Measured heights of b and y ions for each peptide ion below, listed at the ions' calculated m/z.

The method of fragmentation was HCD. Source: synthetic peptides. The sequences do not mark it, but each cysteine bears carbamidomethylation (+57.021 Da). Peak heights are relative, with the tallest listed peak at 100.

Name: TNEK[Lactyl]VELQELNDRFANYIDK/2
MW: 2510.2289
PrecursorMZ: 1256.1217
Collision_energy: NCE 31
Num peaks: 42
147.113 2 y1
216.098 2 b2
262.140 5 y2
345.140 4 b3
375.224 4 y3
538.287 3 y4
545.257 9 b4
628.307 1 y10++
644.325 3 b5
652.330 2 y5
723.367 1 y6
773.368 2 b6
813.400 1 y13++
869.942 1 y14++
870.436 1 y7
886.452 3 b7
930.460 1 b15++
934.463 1 y15++
983.997 2 y16++
987.482 1 b16++
1014.510 1 b8
1026.537 3 y8
1069.013 1 b17++
1084.055 2 y17++
1125.556 1 b18++
1141.564 2 y9
1143.553 1 b9
1148.576 1 y18++
1183.069 1 b19++
1205.598 1 y19++
1255.607 7 y10
1256.637 100 b10
1368.691 1 y11
1370.680 1 b11
1485.707 1 b12
1497.733 1 y12
1625.792 2 y13
1641.808 1 b13
1859.913 1 b15
1867.918 2 y15
1966.987 1 y16
1973.956 1 b16

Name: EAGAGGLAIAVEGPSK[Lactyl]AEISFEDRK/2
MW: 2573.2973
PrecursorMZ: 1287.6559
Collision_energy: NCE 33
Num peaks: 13
303.214 100 y2
418.241 26 y3
443.188 39 b6
556.273 57 b7
627.310 86 b8
781.384 41 y6
894.468 24 y7
1023.511 30 y8
1096.563 33 b13
1478.749 28 y12
1480.764 61 b16
1535.770 57 y13
1664.813 45 y14

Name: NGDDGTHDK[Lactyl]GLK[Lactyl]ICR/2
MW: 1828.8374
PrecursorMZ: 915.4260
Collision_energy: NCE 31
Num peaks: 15
172.072 19 b2
175.119 100 y1
287.099 9 b3
402.126 9 b4
535.213 5 b10++
560.195 2 b6
697.254 28 b7
714.867 41 y11++
812.281 32 b8
818.455 19 y6
858.404 13 y14++
1012.397 8 b9
1069.418 6 b10
1382.618 41 b12
1495.702 9 b13

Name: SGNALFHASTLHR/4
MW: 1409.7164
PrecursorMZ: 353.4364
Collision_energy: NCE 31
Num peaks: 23
145.061 38 b2
156.593 9 y2++
175.119 75 y1
213.135 10 y3++
259.104 10 b3
263.658 10 y4++
274.484 6 y7+++
307.174 10 y5++
312.178 84 y2
323.507 3 y8+++
330.141 4 b4
342.693 3 y6++
384.881 3 y10+++
411.222 100 y7++
422.895 3 y11+++
425.262 27 y3
484.757 96 y8++
526.310 13 y4
541.299 54 y9++
576.817 30 y10++
613.342 40 y5
684.379 95 y6
821.438 9 y7

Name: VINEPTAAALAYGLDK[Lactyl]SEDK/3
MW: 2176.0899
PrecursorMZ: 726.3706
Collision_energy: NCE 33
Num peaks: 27
147.113 9 y1
213.160 17 b2
262.140 15 y2
327.203 12 b3
391.182 6 y3
453.724 2 y7++
456.245 8 b4
478.214 33 y4
563.767 7 y9++
654.346 4 b6
678.330 33 y5
725.383 13 b7
793.357 46 y6
796.420 19 b8
861.433 2 y16++
867.457 45 b9
906.441 23 y7
958.486 2 b18++
963.463 100 y8
980.541 9 b10
1051.578 8 b11
1126.526 71 y9
1197.563 37 y10
1310.647 11 y11
1381.685 6 y12
1452.722 4 y13
1523.759 2 y14